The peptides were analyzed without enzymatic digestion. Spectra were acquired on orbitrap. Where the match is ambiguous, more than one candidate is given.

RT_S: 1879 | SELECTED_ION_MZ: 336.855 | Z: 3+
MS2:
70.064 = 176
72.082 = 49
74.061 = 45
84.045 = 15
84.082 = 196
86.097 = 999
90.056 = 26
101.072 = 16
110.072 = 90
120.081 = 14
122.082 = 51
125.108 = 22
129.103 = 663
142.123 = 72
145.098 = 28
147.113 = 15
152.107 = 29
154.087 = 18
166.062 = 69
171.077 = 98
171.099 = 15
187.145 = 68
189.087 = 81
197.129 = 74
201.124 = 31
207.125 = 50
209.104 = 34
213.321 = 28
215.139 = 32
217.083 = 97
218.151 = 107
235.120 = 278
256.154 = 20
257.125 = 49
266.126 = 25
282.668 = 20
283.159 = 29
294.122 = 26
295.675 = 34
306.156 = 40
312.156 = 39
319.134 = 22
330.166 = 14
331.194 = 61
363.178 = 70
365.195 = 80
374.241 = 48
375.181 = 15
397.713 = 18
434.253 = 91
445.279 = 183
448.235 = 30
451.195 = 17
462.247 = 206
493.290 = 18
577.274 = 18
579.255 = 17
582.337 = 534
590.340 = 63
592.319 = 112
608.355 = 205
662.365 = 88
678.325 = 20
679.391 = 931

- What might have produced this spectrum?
  LTDPHAGVKA
Certainty: 99%

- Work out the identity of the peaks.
  - 70.06: P immonium
- 72.08: V immonium
- 74.06: T immonium
- 84.08: K-NH3 immonium
- 86.10: L/I immonium
- 90.06: y1
- 110.07: H immonium
- 187.15: a2
- 189.09: TD-CO internal
- 197.13: b2-H2O
- 201.12: y2-NH3
- 207.13: PH-CO internal
- 209.10: HA internal
- 215.14: b2
- 217.08: TD internal
- 218.15: y2
- 235.12: PH internal
- 266.13: HAG internal
- 283.16: y6-NH3^2
- 306.16: PHA internal
- 312.16: b3-H2O
- 330.17: b3
- 363.18: PHAG internal
- 365.20: HAGV internal
- 374.24: y4
- 397.71: y8^2
- 445.28: y5
- 448.24: y9^2
- 451.20: TDPH internal
- 462.25: PHAGV internal
- 582.34: y6
- 590.34: PHAGVK internal
- 662.37: y7-NH3
- 679.39: y7

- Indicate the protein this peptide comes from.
  Cyclin-dependent kinase 13 (CDK13, Q14004), residues 1291 to 1300.

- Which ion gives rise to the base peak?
  The ion observed at m/z 86.097 is L/I immonium. It represents the immonium ion of leucine or isoleucine.

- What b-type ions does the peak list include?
  b2 and b3.